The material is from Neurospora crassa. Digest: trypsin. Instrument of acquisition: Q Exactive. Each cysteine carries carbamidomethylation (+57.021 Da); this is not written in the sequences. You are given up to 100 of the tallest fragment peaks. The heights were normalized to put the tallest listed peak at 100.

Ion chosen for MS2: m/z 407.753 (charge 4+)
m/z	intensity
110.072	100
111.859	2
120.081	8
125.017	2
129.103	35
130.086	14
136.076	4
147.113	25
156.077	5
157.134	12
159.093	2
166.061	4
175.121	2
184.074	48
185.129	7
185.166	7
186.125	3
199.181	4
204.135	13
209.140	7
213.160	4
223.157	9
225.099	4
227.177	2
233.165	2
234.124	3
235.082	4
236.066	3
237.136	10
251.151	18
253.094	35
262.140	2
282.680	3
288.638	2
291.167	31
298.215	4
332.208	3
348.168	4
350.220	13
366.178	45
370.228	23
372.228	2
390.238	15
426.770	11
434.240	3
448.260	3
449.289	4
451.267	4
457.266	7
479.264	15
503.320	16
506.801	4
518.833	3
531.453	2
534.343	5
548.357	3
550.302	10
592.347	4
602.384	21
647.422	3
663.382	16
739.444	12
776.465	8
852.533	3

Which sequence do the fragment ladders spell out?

Given a precursor m/z of 407.753 and a charge of 4+, the neutral mass equals 1626.983 Da.

y series from the C-terminal end, starting value H2O + H+ (19.018):
y1 147.113: +128.095 = K
y2 204.135: +57.022 = G
y3 291.167: +87.032 = S
y4 390.238: +99.071 = V
y5 503.320: +113.082 = L/I
y6 602.384: +99.064 = V
y7 739.444: +137.060 = H
y8 852.533: +113.089 = L/I
How far from the last y ion to MH+? 775.46 = a gap that this step does not resolve

In the b series, reading runs from the N-terminus and begins at a proton (1.007):
b 366.178: +365.171 = a gap that this step does not resolve
b 479.264: +113.086 = L/I
b 592.347: +113.083 = L/I
b 663.382: +71.035 = A
b 776.465: +113.083 = L/I

From these steps alone: [gap 365.171]LLALLHVLVSGK. Leu and Ile weigh the same, so both are written L.

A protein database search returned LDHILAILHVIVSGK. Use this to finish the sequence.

365.171 Da is LDH, whose residues add up to 365.170.
Whole peptide: calculated 1626.982 Da, measured 1626.983.

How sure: very strong, 98%
Fragment matches:
* 147.113 = y1
* 204.135 = y2
* 291.167 = y3
* 390.238 = y4
* 503.320 = y5
* 602.384 = y6
* 739.444 = y7
* 370.228 = y7^2
* 852.533 = y8
* 426.770 = y8^2
* 518.833 = y10^2
* 366.178 = b3
* 479.264 = b4
* 592.347 = b5
* 663.382 = b6
* 776.465 = b7
* 129.103 = y1-H2O
* 130.086 = y1-NH3
* 186.125 = y2-H2O
* 372.228 = y4-H2O
* 348.168 = b3-H2O
* 451.267 = a4
* 157.134 = int LA-CO
* 185.129 = int LA
* 185.166 = int VI-CO
* 199.181 = int IL-CO
* 209.140 = int HV-CO
* 213.160 = int VI
* 223.157 = int HI-CO
* 225.099 = int DH-CO
* 227.177 = int IL
* 237.136 = int HV
* 251.151 = int HI
* 253.094 = int DH
* 298.215 = int ILA
* 350.220 = int LHV
* 449.289 = int HVIV
* 110.072 = Imm-H